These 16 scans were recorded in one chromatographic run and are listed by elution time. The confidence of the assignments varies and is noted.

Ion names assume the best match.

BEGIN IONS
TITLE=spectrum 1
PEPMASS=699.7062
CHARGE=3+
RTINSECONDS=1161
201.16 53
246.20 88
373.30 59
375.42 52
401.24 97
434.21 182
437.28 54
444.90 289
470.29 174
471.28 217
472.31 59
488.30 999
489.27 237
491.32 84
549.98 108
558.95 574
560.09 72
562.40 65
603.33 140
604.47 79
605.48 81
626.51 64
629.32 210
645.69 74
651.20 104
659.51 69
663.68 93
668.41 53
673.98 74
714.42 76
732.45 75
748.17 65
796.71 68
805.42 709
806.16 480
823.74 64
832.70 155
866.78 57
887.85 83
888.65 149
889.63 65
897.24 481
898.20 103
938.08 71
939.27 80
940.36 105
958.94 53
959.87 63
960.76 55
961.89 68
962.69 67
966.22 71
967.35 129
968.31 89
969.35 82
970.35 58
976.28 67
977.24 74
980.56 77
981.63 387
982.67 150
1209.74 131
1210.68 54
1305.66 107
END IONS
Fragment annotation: 488.30: y4 | 603.33: y5 +D | 732.45: y6 +E | 444.90: y7 2+ +R | 558.95: y9 2+ +LD | 832.70: y11 2+ +K[+304.2054]D | 434.21: b1 +[+304.2054]-E | 981.63: b3 +K[+304.2054]D | 491.32: b3 2+ | 1209.74: b5 +LD | 605.48: b5 2+ | 748.17: b7 2+ +RE | 805.42: b8 2+ +D | 470.29: y4-H2O | 471.28: y4-NH3 | 714.42: y6-H2O | 472.31: y4-NH3 13C | 489.27: y4 13C | 982.67: b3 13C | 1210.68: b5 13C
Putative peptide: [+304.2054]-EK[+304.2054]DLDREDQGQR
Probability: 99%
Could also be: none
Theoretical neutral mass: 2096.1072 Da
Intensity explained: 53%
Bond coverage: 6 of 11
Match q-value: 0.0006

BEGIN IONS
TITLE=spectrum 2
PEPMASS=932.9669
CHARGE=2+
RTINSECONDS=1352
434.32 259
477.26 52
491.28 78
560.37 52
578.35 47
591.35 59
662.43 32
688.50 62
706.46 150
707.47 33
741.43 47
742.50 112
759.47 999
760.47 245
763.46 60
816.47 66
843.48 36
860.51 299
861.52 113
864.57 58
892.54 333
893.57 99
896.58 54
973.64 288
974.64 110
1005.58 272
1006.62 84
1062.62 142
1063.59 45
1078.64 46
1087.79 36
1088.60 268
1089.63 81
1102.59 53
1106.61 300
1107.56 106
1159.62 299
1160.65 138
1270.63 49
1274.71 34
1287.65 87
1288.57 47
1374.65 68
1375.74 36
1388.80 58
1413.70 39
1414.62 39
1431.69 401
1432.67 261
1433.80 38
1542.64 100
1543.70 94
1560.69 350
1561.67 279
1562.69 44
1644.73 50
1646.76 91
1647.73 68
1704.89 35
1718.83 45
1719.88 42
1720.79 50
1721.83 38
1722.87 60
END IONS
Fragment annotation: 477.26: y4 | 591.35: y5 +N | 662.43: y6 +A | 759.47: y7 +P | 860.51: y8 +T | 973.64: y9 +L | 1102.59: y10 +E | 1159.62: y11 +G | 1287.65: y12 +Q | 1374.65: y13 +S | 1431.69: y14 +G | 434.32: b1 +[+304.2054]-E | 491.28: b2 +G | 578.35: b3 +S | 706.46: b4 +Q | 763.46: b5 +G | 892.54: b6 +E | 1005.58: b7 +L | 1106.61: b8 +T | 1274.71: b10 +PA | 1388.80: b11 +N | 741.43: y7-H2O | 742.50: y7-NH3 | 843.48: y8-NH3 | 1270.63: y12-NH3 | 1413.70: y14-H2O | 560.37: b3-H2O | 688.50: b4-H2O | 1088.60: b8-H2O | 864.57: a6 | 1078.64: a8 | 707.47: b4 13C | 760.47: y7 13C | 861.52: y8 13C | 893.57: b6 13C | 974.64: y9 13C | 1006.62: b7 13C | 1107.56: b8 13C | 1160.65: y11 13C | 1288.57: y12 13C | 1375.74: y13 13C | 1414.62: y14-H2O 13C | 1432.67: y14 13C
Putative peptide: [+304.2054]-EGSQGELTPANSQSR
Probability: 99%
Could also be: none
Theoretical neutral mass: 1863.9229 Da
Intensity explained: 78%
Bond coverage: 11 of 14
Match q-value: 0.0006

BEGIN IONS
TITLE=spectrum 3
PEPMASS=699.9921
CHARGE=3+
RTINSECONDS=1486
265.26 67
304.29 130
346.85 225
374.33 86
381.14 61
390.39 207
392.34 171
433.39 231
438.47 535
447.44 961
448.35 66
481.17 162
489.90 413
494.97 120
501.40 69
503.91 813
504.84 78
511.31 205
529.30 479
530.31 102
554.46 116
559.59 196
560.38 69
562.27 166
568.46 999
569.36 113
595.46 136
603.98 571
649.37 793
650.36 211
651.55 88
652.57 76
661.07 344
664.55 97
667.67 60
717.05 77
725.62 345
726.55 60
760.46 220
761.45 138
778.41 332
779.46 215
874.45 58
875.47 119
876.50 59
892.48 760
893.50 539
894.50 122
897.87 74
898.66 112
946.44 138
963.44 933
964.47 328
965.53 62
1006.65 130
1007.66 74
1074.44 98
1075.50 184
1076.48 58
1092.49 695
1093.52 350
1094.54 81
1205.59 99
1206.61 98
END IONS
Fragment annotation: 304.29: y2 +ER | 433.39: y3 +E | 562.27: y4 +E | 649.37: y5 +S | 778.41: y6 +E | 892.48: y7 +N | 963.44: y8 +A | 1092.49: y9 +E | 1205.59: y10 +I | 392.34: b1 +[+304.2054]-S | 529.30: b2 +H | 265.26: b2 2+ | 346.85: b3 2+ +Y | 390.39: b4 2+ +S | 447.44: b5 2+ +N | 1006.65: b6 +I | 503.91: b6 2+ | 568.46: b7 2+ +E | 603.98: b8 2+ +A | 661.07: b9 2+ +N | 725.62: b10 2+ +E | 897.87: b13 2+ +SEE | 874.45: y7-H2O | 946.44: y8-NH3 | 1075.50: y9-NH3 | 511.31: b2-H2O | 875.47: b5-H2O | 501.40: a2 | 530.31: b2 13C | 650.36: y5 13C | 964.47: y8 13C | 1007.66: b6 13C | 1076.48: y9-NH3 13C | 1093.52: y9 13C
Putative peptide: [+304.2054]-SHYSNIEANESEEER
Probability: 99%
Could also be: none
Theoretical neutral mass: 2096.9554 Da
Intensity explained: 72%
Bond coverage: 13 of 14
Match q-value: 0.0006

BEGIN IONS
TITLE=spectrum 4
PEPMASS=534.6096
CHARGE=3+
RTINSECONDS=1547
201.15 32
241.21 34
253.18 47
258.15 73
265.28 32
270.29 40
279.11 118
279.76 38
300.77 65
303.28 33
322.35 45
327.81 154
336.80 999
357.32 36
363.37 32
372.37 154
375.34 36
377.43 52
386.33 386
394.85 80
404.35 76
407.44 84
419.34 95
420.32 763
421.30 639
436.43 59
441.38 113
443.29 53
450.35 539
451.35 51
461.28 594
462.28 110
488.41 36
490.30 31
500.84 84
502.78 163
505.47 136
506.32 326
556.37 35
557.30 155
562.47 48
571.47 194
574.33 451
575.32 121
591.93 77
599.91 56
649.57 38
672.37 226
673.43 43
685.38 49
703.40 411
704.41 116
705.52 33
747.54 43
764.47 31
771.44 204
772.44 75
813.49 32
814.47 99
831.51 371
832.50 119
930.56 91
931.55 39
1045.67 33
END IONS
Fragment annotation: 303.28: y2 +QR | 404.35: y3 +T | 461.28: y4 +G | 574.33: y5 +L | 703.40: y6 +E | 831.51: y7 +Q | 930.56: y8 +V | 1045.67: y9 +D | 591.93: y10 2+ +H | 394.85: y10 3+ | 420.32: b1 +[+304.2054]-D | 557.30: b2 +H | 672.37: b3 +D | 336.80: b3 2+ | 771.44: b4 +V | 386.33: b4 2+ | 450.35: b5 2+ +Q | 571.47: b7 2+ +EL | 599.91: b8 2+ +G | 443.29: y4-H2O | 556.37: y5-H2O | 685.38: y6-H2O | 813.49: y7-H2O | 814.47: y7-NH3 | 407.44: y7-H2O 2+ | 441.38: b5-H2O 2+ | 462.28: y4 13C | 575.32: y5 13C | 673.43: b3 13C | 704.41: y6 13C | 772.44: b4 13C | 832.50: y7 13C | 931.55: y8 13C
Putative peptide: [+304.2054]-DHDVQELGTQR
Probability: 99%
Could also be: none
Theoretical neutral mass: 1600.8112 Da
Intensity explained: 71%
Bond coverage: 9 of 10
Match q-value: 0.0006

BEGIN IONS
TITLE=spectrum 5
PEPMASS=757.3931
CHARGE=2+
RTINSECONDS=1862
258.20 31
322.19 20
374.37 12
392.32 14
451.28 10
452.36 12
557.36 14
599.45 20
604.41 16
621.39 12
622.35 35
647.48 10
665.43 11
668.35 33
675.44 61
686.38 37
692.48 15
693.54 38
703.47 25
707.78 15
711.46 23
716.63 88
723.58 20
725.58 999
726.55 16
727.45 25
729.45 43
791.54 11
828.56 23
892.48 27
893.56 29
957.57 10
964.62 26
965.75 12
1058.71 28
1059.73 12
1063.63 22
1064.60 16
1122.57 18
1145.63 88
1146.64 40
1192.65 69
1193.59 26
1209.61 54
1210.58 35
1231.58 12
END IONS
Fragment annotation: 322.19: y2 +M[+15.9949]R | 892.48: y8 | 622.35: b3 +[+304.2054]-STE | 893.56: b6 +TGL | 964.62: b7 +A | 1063.63: b8 +V | 1192.65: b9 +E | 965.75: b7 13C | 1064.60: b8 13C | 1193.59: b9 13C
Putative peptide: [+304.2054]-STETGLAVEM[+15.9949]R
Probability: 80%
Could also be: [+304.2054]-STETGIAVEM[+15.9949]R (prob. 10%)

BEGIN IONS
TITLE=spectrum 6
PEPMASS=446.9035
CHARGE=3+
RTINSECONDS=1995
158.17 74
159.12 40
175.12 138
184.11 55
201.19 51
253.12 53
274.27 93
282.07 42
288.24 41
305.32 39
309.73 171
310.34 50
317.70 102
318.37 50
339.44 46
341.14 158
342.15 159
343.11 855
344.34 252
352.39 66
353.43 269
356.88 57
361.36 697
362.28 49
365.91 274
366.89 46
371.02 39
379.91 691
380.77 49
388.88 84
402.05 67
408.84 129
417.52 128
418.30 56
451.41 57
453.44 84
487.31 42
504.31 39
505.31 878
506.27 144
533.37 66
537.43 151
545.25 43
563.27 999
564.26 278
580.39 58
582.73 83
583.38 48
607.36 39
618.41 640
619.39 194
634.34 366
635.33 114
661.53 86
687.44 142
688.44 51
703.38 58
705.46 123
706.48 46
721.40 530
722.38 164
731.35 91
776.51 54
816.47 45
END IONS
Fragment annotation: 175.12: y1 +R | 274.27: y2 +V | 563.27: y4 +EC[+57.0215] | 282.07: y4 2+ | 634.34: y5 +A | 317.70: y5 2+ | 721.40: y6 +S | 361.36: y6 2+ | 505.31: b2 +[+304.2054]-EA | 618.41: b3 +L | 705.46: b4 +S | 353.43: b4 2+ | 776.51: b5 +A | 388.88: b5 2+ | 533.37: b7 2+ +EC[+57.0215] | 582.73: b8 2+ +V | 545.25: y4-H2O | 703.38: y6-H2O | 816.47: y7-H2O | 408.84: y7-H2O 2+ | 487.31: b2-H2O | 687.44: b4-H2O | 379.91: b5-H2O 2+ | 453.44: y8 2+ or b6 2+ | 506.27: b2 13C | 564.26: y4 13C | 619.39: b3 13C | 635.33: y5 13C | 688.44: b4-H2O 13C | 706.48: b4 13C | 722.38: y6 13C
Putative peptide: [+304.2054]-EALSAEC[+57.0215]VR
Probability: 99%
Could also be: none
Theoretical neutral mass: 1337.6916 Da
Intensity explained: 68%
Bond coverage: 6 of 8
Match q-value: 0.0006

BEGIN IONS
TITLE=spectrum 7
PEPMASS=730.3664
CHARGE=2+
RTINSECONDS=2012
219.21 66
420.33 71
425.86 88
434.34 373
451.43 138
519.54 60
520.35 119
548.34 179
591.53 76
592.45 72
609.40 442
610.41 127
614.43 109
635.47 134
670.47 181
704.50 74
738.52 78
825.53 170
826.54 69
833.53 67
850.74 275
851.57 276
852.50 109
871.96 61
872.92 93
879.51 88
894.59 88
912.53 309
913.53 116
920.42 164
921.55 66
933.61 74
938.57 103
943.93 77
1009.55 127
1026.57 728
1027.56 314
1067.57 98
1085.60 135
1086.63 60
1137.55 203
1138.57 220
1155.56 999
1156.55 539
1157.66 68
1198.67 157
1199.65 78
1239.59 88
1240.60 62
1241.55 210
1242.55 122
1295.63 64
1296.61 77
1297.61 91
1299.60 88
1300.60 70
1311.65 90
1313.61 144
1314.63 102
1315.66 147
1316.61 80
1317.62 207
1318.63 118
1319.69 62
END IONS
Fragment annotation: 609.40: y5 | 738.52: y6 +E | 825.53: y7 +S | 912.53: y8 +S | 1026.57: y9 +N | 434.34: b1 +[+304.2054]-E | 548.34: b2 +N | 635.47: b3 +S | 851.57: b5 +SE | 938.57: b6 +S | 1085.60: b7 +F | 1198.67: b8 +I | 591.53: y5-H2O | 894.59: y8-H2O | 1009.55: y9-NH3 | 704.50: b4-H2O | 833.53: b5-H2O | 920.42: b6-H2O | 1067.57: b7-H2O | 520.35: a2 | 610.41: y5 13C | 826.54: y7 13C | 852.50: b5 13C | 913.53: y8 13C | 1027.56: y9 13C | 1086.63: b7 13C | 1199.65: b8 13C
Putative peptide: [+304.2054]-ENSSESFISR
Probability: 99%
Could also be: none
Theoretical neutral mass: 1458.7257 Da
Intensity explained: 47%
Bond coverage: 8 of 9
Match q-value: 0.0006

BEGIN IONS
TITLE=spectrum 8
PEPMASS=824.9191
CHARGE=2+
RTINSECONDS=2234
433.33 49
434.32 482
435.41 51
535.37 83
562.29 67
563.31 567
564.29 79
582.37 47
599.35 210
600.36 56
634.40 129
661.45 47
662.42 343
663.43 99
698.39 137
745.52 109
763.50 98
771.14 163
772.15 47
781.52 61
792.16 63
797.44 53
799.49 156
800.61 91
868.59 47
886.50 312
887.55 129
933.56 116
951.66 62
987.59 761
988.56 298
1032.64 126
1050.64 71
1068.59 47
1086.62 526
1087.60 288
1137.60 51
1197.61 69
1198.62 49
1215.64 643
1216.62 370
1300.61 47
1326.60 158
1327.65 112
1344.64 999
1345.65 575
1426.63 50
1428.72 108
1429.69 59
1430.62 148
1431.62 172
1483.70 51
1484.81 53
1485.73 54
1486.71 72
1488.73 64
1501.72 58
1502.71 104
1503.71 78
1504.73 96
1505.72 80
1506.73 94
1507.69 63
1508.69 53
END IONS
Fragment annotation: 599.35: y5 | 698.39: y6 +V | 799.49: y7 +T | 886.50: y8 +S | 987.59: y9 +T | 1086.62: y10 +V | 1215.64: y11 +E | 434.32: b1 +[+304.2054]-E | 563.31: b2 +E | 662.42: b3 +V | 763.50: b4 +T | 951.66: b6 +ST | 1050.64: b7 +V | 1137.60: b8 +S | 582.37: y5-NH3 | 781.52: y7-H2O | 868.59: y8-H2O | 1068.59: y10-H2O | 1197.61: y11-H2O | 745.52: b4-H2O | 933.56: b6-H2O | 1032.64: b7-H2O | 535.37: a2 | 634.40: a3 | 435.41: b1 13C | 564.29: b2 13C | 600.36: y5 13C | 663.43: b3 13C | 800.61: y7 13C | 887.55: y8 13C | 988.56: y9 13C | 1087.60: y10 13C | 1216.62: y11 13C
Putative peptide: [+304.2054]-EEVTSTVSSSYR
Probability: 99%
Could also be: none
Theoretical neutral mass: 1647.8258 Da
Intensity explained: 63%
Bond coverage: 8 of 11
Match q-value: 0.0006

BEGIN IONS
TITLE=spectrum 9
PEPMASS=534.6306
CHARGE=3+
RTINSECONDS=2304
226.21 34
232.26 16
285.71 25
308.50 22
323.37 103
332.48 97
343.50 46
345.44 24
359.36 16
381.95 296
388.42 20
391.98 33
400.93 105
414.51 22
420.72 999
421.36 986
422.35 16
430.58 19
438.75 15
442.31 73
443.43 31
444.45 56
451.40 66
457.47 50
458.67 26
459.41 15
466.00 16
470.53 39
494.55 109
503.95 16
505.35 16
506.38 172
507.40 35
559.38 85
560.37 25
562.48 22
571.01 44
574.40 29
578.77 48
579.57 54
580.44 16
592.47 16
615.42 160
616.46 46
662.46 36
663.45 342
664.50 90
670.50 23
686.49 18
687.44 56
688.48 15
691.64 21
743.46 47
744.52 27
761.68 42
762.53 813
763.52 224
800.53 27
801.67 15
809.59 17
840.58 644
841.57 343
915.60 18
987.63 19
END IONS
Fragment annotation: 615.42: y5 | 686.49: y6 +A | 743.46: y7 +G | 840.58: y8 +P | 420.72: y8 2+ | 470.53: y9 2+ +V | 663.45: b4 | 332.48: b4 2+ | 762.53: b5 +V | 381.95: b5 2+ | 987.63: b8 +PGA | 494.55: b8 2+ | 574.40: b3-H2O | 616.46: y5 13C | 664.50: b4 13C | 763.52: b5 13C | 841.57: y8 13C
Putative peptide: [+304.2054]-GETAVPGAPETLR
Probability: 99%
Could also be: none
Theoretical neutral mass: 1600.8727 Da
Intensity explained: 62%
Bond coverage: 5 of 12
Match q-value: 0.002

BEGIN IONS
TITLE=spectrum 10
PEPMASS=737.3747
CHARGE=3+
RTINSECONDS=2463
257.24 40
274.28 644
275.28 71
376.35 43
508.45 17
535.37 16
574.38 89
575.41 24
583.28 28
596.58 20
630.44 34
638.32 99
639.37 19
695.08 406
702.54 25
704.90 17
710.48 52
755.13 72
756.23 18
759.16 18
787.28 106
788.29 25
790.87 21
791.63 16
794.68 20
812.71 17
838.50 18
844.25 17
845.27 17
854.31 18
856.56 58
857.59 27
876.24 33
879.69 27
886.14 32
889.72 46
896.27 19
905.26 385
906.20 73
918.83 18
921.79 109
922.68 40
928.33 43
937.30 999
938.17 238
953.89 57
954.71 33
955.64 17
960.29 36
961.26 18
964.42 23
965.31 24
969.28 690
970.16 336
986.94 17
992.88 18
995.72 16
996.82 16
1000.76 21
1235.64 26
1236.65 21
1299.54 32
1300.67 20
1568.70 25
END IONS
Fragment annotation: 274.28: y2 +VR | 630.44: y6 | 856.56: y8 +PE | 955.64: y9 +V | 787.28: y14 2+ | 376.35: b1 +[+304.2054]-A | 638.32: b3 +M[+15.9949]D | 790.87: b11 2+ | 876.24: b13 2+ +AV | 969.28: b15 2+ +AD | 257.24: y2-NH3 | 639.37: b3 13C | 857.59: y8 13C
Putative peptide: [+304.2054]-AM[+15.9949]DNM[+15.9949]TVRVPEAVADVR
Probability: 99%
Could also be: none
Theoretical neutral mass: 2209.1138 Da
Intensity explained: 33%
Bond coverage: 7 of 16
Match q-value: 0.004

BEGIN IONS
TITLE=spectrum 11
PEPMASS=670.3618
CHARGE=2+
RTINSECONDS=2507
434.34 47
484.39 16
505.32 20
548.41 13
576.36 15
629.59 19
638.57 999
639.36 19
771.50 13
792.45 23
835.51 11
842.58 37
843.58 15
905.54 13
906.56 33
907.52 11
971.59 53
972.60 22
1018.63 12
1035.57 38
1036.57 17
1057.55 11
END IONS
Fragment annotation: 906.56: y8 | 434.34: b1 +[+304.2054]-E | 792.45: b5 | 905.54: b6 +L | 1018.63: b7 +L | 907.52: y8 13C
Putative peptide: [+304.2054]-EAASELLM[+15.9949]R
Probability: 90%
Could also be: none
Theoretical neutral mass: 1338.7120 Da
Intensity explained: 9%
Bond coverage: 4 of 8
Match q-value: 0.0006

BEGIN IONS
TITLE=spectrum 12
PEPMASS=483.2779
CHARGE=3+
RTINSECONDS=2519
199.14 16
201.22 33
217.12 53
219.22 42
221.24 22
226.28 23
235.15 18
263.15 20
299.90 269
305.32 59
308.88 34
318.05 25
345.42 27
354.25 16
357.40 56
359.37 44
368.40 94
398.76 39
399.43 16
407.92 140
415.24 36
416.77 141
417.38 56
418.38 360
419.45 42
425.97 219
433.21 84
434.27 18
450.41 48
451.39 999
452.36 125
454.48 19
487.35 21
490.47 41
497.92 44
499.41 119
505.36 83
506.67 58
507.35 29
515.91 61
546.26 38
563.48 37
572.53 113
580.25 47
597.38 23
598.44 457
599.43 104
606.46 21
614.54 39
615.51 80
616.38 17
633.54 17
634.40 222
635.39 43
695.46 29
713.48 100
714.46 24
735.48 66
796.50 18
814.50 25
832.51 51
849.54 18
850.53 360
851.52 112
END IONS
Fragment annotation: 451.39: y1 +K[+304.2054] | 598.44: y2 +F | 299.90: y2 2+ | 713.48: y3 +D | 814.50: y4 +T | 407.92: y4 2+ | 515.91: y6 2+ +SE | 418.38: b1 +[+304.2054]-L | 505.36: b2 +S | 634.40: b3 +E | 735.48: b4 +T | 368.40: b4 2+ | 850.53: b5 +D | 425.97: b5 2+ | 499.41: b6 2+ +F | 695.46: y3-H2O | 487.35: b2-H2O | 832.51: b5-H2O | 416.77: b5-H2O 2+ | 606.46: a3 | 419.45: b1 13C | 452.36: y1 13C | 599.43: y2 13C | 635.39: b3 13C | 714.46: y3 13C | 851.52: b5 13C
Putative peptide: [+304.2054]-LSETDFK[+304.2054]
Probability: 98%
Could also be: none
Theoretical neutral mass: 1446.8180 Da
Intensity explained: 75%
Bond coverage: 6 of 6
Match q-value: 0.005

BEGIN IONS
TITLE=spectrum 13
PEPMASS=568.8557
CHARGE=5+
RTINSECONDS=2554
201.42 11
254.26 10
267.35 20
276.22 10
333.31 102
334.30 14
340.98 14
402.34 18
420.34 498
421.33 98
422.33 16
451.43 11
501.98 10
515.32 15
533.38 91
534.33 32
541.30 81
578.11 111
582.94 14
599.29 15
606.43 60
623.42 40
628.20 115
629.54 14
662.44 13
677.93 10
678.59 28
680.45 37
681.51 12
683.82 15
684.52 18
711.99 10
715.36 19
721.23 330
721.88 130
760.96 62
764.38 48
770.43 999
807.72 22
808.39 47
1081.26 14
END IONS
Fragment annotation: 333.31: y3 +GTR | 420.34: y4 +S | 533.38: y5 +I | 680.45: y6 +F | 721.23: b14 3+ | 770.43: b15 3+ +F | 807.72: b16 3+ +I | 421.33: y4 13C | 534.33: y5 13C | 681.51: y6 13C
Putative peptide: [+304.2054]-RM[+15.9949]DYYDSDHHEDFEFISGTR
Probability: 90%
Could also be: none
Theoretical neutral mass: 2839.2451 Da
Intensity explained: 69%
Bond coverage: 4 of 19
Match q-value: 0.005

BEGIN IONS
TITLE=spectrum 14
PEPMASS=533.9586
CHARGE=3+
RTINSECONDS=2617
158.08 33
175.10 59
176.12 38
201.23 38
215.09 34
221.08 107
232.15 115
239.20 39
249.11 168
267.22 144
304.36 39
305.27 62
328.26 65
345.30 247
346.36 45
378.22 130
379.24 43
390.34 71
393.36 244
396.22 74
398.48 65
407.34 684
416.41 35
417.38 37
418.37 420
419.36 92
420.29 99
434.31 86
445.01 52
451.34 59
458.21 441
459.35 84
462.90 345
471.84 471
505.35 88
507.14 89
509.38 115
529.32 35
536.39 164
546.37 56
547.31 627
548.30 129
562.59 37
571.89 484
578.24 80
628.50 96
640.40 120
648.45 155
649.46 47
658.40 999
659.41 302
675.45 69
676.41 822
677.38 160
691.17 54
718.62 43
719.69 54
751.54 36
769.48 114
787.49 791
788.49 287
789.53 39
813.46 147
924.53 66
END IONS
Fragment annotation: 175.10: y1 +R | 232.15: y2 +G | 345.30: y3 +L | 458.21: y4 +L | 658.40: y6 +EA | 787.49: y7 +E | 462.90: y8 2+ +H | 418.37: b1 +[+304.2054]-L | 547.31: b2 +E | 676.41: b3 +E | 813.46: b4 +H | 407.34: b4 2+ | 471.84: b5 2+ +E | 536.39: b6 2+ +E | 571.89: b7 2+ +A | 628.50: b8 2+ +L | 158.08: y1-NH3 | 215.09: y2-NH3 | 328.26: y3-NH3 | 640.40: y6-H2O | 769.48: y7-H2O | 390.34: a1 | 648.45: a3 | 419.36: b1 13C | 459.35: y4 13C | 548.30: b2 13C | 659.41: y6 13C | 677.38: b3 13C | 788.49: y7 13C
Putative peptide: [+304.2054]-LEEHEEALLGR
Probability: 99%
Could also be: none
Theoretical neutral mass: 1598.8571 Da
Intensity explained: 77%
Bond coverage: 10 of 10
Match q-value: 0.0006

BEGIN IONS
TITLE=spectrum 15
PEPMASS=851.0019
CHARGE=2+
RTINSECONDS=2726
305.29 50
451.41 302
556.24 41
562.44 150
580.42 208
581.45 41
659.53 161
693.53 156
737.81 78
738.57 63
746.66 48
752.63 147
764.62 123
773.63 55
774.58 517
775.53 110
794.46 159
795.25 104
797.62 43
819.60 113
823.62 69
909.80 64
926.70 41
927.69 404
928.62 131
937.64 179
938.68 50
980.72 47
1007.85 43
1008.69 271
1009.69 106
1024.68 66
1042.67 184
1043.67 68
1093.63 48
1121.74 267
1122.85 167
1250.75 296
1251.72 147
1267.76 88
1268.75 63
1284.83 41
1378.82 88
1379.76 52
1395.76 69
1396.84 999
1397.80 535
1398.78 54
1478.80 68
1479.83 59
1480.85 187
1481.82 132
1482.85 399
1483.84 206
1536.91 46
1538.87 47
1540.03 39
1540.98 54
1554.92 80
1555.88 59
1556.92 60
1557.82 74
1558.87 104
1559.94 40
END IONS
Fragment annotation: 451.41: y1 +K[+304.2054] | 580.42: y2 +E | 693.53: y3 +I | 764.62: y4 +A | 927.69: y5 +Y | 1042.67: y6 +D | 794.46: y8 2+ +LK[+304.2054] | 659.53: b3 +[+42.0106]-ALK[+304.2054] | 774.58: b4 +D | 937.64: b5 +Y | 1008.69: b6 +A | 1121.74: b7 +I | 1250.75: b8 +E | 562.44: y2-H2O | 1024.68: y6-H2O | 980.72: a6 | 581.45: y2 13C | 775.53: b4 13C | 928.62: y5 13C | 938.68: b5 13C | 1009.69: b6 13C | 1043.67: y6 13C | 1122.85: b7 13C | 1251.72: b8 13C
Putative peptide: [+42.0106]-ALK[+304.2054]DYAIEK[+304.2054]
Probability: 99%
Could also be: none
Theoretical neutral mass: 1699.9970 Da
Intensity explained: 48%
Bond coverage: 7 of 8
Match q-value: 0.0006

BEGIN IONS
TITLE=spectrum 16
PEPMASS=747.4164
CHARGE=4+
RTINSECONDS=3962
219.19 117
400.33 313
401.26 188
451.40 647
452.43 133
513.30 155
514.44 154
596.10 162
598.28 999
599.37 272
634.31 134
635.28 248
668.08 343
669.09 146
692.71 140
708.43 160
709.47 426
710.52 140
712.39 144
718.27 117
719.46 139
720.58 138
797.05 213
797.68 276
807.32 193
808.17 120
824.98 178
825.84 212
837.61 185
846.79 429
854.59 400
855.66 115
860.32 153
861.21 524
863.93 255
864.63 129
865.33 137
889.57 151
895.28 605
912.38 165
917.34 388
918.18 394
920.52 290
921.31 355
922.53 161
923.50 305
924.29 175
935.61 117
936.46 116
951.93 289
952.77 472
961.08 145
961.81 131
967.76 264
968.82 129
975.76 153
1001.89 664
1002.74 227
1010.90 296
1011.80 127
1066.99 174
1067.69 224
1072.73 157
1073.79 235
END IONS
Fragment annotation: 451.40: y1 +K[+304.2054] | 598.28: y2 +F | 854.59: y4 +QQ | 967.76: y5 +L | 1073.79: b7 | 668.08: b9 2+ +FN | 797.05: b11 2+ +EE | 825.84: b12 2+ +G | 861.21: b13 2+ +A | 917.34: b14 2+ +L | 961.08: b15 2+ +S | 1010.90: b16 2+ +V | 708.43: y3-H2O | 452.43: y1 13C | 599.37: y2 13C | 855.66: y4 13C | 968.82: y5 13C
Putative peptide: [+304.2054]-AIDALREFNEEGALSVLQQFK[+304.2054]
Probability: 99%
Could also be: none
Theoretical neutral mass: 2985.6385 Da
Intensity explained: 35%
Bond coverage: 11 of 20
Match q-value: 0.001

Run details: This one is from Rattus rattus. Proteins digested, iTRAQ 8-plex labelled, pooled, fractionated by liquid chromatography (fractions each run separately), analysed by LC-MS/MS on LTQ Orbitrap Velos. Recorded for this sample: material: INS-1E insulinoma cells; strain: INS-1E. Cleaved with trypsin. Acquired on LTQ Orbitrap Velos with CID. Fragment masses are of low resolution, good to about 0.5 m/z.